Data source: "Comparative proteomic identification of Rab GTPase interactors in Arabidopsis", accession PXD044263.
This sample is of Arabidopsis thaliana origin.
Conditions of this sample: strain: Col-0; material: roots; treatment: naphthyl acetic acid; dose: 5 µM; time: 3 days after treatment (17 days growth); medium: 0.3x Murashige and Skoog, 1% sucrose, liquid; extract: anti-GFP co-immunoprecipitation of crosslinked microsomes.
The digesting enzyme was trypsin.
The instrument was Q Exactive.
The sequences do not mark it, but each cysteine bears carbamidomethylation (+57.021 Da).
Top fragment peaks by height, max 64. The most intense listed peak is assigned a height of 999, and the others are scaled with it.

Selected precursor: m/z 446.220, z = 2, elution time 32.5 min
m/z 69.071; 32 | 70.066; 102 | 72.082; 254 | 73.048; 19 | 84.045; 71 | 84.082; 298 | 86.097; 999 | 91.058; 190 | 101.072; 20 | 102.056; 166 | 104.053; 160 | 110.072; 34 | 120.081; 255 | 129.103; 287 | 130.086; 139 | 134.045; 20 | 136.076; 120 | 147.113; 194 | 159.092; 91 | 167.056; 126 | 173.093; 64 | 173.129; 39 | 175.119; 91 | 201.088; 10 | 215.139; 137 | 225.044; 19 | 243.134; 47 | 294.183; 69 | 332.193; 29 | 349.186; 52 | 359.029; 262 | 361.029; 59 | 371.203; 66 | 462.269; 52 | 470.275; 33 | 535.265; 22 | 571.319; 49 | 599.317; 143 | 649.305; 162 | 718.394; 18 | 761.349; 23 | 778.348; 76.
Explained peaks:
imm E-H2O	84.045
imm L/I	86.097
imm E	102.056
imm W	159.092
y1+	175.119
a2+	215.139
b2+	243.134
y3+	349.186
y4+	535.265
y5+	649.305
y6+	778.348
Top candidate: IENWSSR (99%)
Modifications: none; Formula: C38H58N12O13; Theoretical neutral mass: 890.4246 Da; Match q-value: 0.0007; Observed mass: 890.425 Da; Stretches of unproven order: none